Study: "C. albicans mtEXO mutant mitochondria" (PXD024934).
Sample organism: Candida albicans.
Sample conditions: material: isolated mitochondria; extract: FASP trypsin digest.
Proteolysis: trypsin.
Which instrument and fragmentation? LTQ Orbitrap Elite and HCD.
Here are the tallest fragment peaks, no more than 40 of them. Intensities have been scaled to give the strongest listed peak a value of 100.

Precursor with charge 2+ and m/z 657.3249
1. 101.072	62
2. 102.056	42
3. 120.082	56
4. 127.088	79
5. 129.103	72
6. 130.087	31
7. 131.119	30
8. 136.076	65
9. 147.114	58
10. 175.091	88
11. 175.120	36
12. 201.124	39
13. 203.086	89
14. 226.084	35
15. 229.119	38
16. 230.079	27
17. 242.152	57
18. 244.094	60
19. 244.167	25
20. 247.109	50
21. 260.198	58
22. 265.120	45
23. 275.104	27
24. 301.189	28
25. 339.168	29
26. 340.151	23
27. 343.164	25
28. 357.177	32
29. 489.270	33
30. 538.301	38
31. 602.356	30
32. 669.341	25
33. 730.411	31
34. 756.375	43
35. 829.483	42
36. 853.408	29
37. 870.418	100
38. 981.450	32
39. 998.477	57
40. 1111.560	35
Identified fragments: y1 +R (175.12) | y4 +SLY (538.30) | y5 +M (669.34) | y6 +S (756.38) | y7 +N (870.42) | y8 +Q (998.48) | y9 +L (1111.56) | b2 +AM (203.09) | y8-NH3 (981.45) | a2 (175.09) | immonium Q (101.07) | immonium Y (136.08)
Hits:
  AMLQNSMSLYR [0.99]
Cleavages seen: 7 of 10
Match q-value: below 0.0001
Taxon: Candida albicans
Order taken from the database: A1-M2, S8-Y10
Looks chimeric with: QDLQVQINDLK (2+, m/z 657.36): y1 (147.11) | b2 (244.09) | y2 (260.20) | b3 (357.18) | y4 (489.27) | y5 (602.36) | y6 (730.41) | y7 (829.48)